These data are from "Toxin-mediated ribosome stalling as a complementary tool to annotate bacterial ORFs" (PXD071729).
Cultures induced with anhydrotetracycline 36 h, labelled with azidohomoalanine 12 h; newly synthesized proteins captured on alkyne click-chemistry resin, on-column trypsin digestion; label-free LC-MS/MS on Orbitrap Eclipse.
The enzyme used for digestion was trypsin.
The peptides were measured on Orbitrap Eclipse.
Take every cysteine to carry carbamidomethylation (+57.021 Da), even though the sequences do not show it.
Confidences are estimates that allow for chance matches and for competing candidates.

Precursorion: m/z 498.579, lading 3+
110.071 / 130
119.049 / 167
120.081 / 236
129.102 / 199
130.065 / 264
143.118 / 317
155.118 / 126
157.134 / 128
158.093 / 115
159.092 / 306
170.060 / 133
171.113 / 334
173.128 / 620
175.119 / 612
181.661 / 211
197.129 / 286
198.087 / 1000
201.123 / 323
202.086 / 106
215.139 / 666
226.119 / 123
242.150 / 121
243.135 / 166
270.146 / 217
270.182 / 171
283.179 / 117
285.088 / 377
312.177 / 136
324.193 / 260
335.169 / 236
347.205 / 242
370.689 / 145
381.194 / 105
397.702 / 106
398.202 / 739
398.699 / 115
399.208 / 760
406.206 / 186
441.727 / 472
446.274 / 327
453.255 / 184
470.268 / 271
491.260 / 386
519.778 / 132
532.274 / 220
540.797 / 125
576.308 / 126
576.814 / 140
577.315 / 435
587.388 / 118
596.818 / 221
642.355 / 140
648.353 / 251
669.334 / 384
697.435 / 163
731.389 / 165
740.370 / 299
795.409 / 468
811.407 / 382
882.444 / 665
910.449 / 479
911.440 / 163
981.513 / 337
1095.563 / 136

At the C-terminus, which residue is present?
Arginine [R].

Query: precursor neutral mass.
It is 1492.715 Da, since (m/z − 1.00728) × 3 gives that value.

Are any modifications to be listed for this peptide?
No modification to report.

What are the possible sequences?
WDPGKDFAMVTAR
Assignment confidence: very strong

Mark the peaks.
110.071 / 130 n/a
119.049 / 167 n/a
120.081 / 236 imm F
129.102 / 199 n/a
130.065 / 264 n/a
143.118 / 317 n/a
155.118 / 126 n/a
157.134 / 128 n/a
158.093 / 115 y1-NH3
159.092 / 306 imm W
170.060 / 133 n/a
171.113 / 334 n/a
173.128 / 620 n/a
175.119 / 612 y1
181.661 / 211 n/a
197.129 / 286 n/a
198.087 / 1000 n/a
201.123 / 323 n/a
202.086 / 106 n/a
215.139 / 666 n/a
226.119 / 123 n/a
242.150 / 121 n/a
243.135 / 166 n/a
270.146 / 217 n/a
270.182 / 171 n/a
283.179 / 117 internal PGK
285.088 / 377 n/a
312.177 / 136 n/a
324.193 / 260 n/a
335.169 / 236 n/a
347.205 / 242 y3
370.689 / 145 n/a
381.194 / 105 n/a
397.702 / 106 n/a
398.202 / 739 internal DPGK
398.699 / 115 n/a
399.208 / 760 n/a
406.206 / 186 n/a
441.727 / 472 n/a
446.274 / 327 y4
453.255 / 184 n/a
470.268 / 271 n/a
491.260 / 386 n/a
519.778 / 132 y9^2+
532.274 / 220 n/a
540.797 / 125 n/a
576.308 / 126 n/a
576.814 / 140 n/a
577.315 / 435 y5
587.388 / 118 n/a
596.818 / 221 y11^2+
642.355 / 140 n/a
648.353 / 251 y6
669.334 / 384 n/a
697.435 / 163 n/a
731.389 / 165 n/a
740.370 / 299 n/a
795.409 / 468 n/a
811.407 / 382 n/a
882.444 / 665 n/a
910.449 / 479 y8
911.440 / 163 n/a
981.513 / 337 n/a
1095.563 / 136 y10
Probably co-isolated: EIVAVVAAAHELDR [z=3] - b2 = 243.14, y4 = 532.27, y5 = 669.33, y6 = 740.37, y7 = 811.41, y8 = 882.44, y9 = 981.51